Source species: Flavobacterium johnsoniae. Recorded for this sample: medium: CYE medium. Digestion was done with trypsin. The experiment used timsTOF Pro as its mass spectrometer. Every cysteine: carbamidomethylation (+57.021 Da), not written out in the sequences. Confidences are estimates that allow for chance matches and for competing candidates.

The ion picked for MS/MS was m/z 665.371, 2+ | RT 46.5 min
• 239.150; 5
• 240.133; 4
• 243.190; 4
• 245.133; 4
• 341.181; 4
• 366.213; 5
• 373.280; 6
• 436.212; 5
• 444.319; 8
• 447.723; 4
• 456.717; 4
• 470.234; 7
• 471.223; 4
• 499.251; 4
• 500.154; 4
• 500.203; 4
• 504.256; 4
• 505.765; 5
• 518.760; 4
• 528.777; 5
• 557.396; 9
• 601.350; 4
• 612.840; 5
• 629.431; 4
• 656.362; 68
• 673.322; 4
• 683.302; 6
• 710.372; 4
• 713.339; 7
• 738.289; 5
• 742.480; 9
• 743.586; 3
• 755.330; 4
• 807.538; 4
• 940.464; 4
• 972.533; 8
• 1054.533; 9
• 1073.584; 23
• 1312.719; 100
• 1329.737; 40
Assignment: QKTDDNALAILK
Confidence in the match: almost certain
Alternative assignments: nothing close
Elemental formula: C57H100N16O20
Theoretical neutral mass: 1328.7300 Da
Explained intensity: 49%
Source protein: Endothelin-converting enzyme/putative endopeptidase (SAMN05444388_108136, A0A1M5RHI3)
Residues: 89-100
Observed mass: 1328.727 Da
Fragment matches: 239.150 -> b2-H2O, 240.133 -> b2-NH3, 341.181 -> b3-NH3, 373.280 -> y3, 444.319 -> y4, 470.234 -> b9-H2O++, 528.777 -> y10-NH3++, 557.396 -> y5, 601.350 -> y11++, 656.362 -> prec-H2O++, 742.480 -> y7, 755.330 -> b7-H2O, 972.533 -> y9, 1073.584 -> y10, 1329.737 -> prec